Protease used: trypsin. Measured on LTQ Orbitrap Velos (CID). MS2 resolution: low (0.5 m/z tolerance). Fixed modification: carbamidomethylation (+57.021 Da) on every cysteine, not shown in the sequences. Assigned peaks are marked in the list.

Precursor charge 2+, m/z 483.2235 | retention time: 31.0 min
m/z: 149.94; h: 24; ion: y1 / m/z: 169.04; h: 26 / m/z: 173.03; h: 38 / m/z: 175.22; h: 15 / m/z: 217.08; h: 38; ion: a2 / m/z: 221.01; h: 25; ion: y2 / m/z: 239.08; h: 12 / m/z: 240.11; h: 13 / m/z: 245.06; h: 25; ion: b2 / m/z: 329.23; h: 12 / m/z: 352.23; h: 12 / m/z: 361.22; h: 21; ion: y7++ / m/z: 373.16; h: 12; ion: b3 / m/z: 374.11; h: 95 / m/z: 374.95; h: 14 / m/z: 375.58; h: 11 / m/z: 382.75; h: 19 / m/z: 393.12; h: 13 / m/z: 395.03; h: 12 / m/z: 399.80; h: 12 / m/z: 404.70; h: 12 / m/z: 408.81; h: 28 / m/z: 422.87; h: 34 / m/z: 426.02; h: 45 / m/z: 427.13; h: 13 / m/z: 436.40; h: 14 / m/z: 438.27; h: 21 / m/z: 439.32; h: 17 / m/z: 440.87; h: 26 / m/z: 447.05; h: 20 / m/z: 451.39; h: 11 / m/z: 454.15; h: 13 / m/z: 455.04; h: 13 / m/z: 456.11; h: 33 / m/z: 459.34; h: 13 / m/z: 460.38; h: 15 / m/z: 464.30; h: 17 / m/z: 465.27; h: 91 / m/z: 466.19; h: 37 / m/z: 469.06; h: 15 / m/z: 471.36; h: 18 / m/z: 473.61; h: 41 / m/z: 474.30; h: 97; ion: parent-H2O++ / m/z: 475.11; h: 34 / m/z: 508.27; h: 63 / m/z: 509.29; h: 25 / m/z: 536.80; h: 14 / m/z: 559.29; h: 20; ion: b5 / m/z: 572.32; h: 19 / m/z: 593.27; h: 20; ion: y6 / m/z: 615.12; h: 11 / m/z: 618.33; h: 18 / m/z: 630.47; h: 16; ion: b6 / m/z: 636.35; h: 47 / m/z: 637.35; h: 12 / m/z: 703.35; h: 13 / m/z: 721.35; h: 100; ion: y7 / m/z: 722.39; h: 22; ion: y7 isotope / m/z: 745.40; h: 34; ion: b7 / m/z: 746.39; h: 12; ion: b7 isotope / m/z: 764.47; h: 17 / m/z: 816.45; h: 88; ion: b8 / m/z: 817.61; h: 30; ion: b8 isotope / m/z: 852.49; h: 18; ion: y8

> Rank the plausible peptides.
IMKGEADAM - 99%